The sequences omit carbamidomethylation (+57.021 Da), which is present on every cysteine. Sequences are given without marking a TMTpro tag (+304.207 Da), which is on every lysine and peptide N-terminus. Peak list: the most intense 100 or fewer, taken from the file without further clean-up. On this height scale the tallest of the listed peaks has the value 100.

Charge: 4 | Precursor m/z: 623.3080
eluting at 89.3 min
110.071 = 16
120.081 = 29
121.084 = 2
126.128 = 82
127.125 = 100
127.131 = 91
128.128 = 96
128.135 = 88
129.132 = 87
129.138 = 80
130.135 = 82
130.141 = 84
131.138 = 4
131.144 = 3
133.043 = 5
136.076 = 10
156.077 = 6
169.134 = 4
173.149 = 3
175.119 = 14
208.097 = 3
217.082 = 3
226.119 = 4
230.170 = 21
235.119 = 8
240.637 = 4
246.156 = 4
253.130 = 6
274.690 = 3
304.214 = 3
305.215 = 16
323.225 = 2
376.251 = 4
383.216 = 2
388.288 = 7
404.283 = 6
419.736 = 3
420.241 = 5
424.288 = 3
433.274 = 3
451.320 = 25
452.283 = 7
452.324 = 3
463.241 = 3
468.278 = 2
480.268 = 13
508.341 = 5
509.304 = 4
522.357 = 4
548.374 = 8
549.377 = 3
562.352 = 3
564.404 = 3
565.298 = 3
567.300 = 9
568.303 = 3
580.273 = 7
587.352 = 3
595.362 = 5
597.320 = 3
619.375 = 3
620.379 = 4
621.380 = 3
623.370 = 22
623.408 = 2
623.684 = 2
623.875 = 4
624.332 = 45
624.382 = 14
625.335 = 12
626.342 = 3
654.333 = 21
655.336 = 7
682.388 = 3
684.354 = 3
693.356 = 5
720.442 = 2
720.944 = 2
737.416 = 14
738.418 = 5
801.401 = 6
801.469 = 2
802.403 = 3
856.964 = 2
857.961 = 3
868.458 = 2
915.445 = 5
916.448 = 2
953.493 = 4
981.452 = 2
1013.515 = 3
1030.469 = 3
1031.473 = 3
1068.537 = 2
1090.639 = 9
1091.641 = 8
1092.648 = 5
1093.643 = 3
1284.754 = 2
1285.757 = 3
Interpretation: DCLCQLCAQPMSSSPK
Estimated probability: 0.90
Mods: only the fixed ones; Calculated monoisotopic mass: 2489.2032 Da; Error: -0.1 ppm; Bond coverage: 6 of 15; Protein match: Actin-binding LIM protein 1 (ABLIM1, O14639); Protein positions: 203-218; Residues whose order the peaks leave open: C4-Q5, L6-S14
Ions assigned: y1 451.320, y2 548.374, y2 2+ 274.690, b1 420.241, b2 580.273, b3 693.356, b5 981.452, Imm-C(cam) 133.043, tag ion 305.215, reporter ion 126.128, reporter ion 127.125, reporter ion 127.131, reporter ion 128.128, reporter ion 128.135, reporter ion 129.132, reporter ion 129.138, reporter ion 130.135, reporter ion 130.141, reporter ion 131.138, reporter ion 131.144, y1 isotope 452.324, y2 isotope 549.377

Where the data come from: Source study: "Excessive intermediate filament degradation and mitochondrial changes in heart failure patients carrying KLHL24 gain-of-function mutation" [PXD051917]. Origin (species): Homo sapiens. Proteolysis: trypsin. Spectra were acquired by HCD fragmentation; the instrument was Orbitrap Exploris 480.